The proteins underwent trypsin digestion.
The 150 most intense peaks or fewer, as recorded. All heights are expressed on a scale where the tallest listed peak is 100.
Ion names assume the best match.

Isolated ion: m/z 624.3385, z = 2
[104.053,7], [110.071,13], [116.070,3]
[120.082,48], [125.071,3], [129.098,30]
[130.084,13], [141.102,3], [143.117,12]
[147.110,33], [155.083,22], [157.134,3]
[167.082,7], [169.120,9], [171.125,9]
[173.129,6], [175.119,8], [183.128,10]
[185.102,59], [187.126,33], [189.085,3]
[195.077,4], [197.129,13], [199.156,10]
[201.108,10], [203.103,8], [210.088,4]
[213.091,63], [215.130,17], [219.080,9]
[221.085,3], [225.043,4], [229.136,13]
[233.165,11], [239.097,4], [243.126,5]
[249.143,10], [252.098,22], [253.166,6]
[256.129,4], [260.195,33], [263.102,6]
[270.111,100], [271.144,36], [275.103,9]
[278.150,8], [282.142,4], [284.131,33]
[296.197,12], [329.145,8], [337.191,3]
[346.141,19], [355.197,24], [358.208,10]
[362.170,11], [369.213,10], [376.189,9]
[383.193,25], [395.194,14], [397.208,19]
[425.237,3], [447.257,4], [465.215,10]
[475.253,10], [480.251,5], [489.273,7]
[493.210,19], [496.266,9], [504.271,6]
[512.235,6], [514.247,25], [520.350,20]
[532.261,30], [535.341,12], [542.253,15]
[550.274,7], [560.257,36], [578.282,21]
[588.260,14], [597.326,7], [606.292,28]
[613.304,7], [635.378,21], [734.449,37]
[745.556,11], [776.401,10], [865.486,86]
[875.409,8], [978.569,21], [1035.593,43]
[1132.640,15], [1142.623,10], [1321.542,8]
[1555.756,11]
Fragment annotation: [(147.110, "y1"), (260.195, "y2"), (520.350, "y4"), (635.378, "y5"), (734.449, "y6"), (865.486, "y7"), (978.569, "y8"), (1035.593, "y9"), (1132.640, "y10"), (213.091, "b2"), (270.111, "b3"), (383.193, "b4"), (613.304, "b6"), (875.409, "b8"), (195.077, "b2-H2O"), (252.098, "b3-H2O"), (355.197, "a4"), (346.141, "MVD internal"), (362.170, "VDF internal"), (376.189, "DFI internal"), (475.253, "VDFI internal"), (489.273, "DFII internal"), (493.210, "MVDF internal"), (104.053, "imm. M"), (120.082, "imm. F")]
Proposed sequence: DPGLMVDFIIK, 99%
Chemical formula: C58H94N12O16S
Precursor error: -0.6 ppm
Intensity explained: 45%
Bonds covered: 10 of 10
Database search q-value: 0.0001
Precursor neutral mass: 1246.662 Da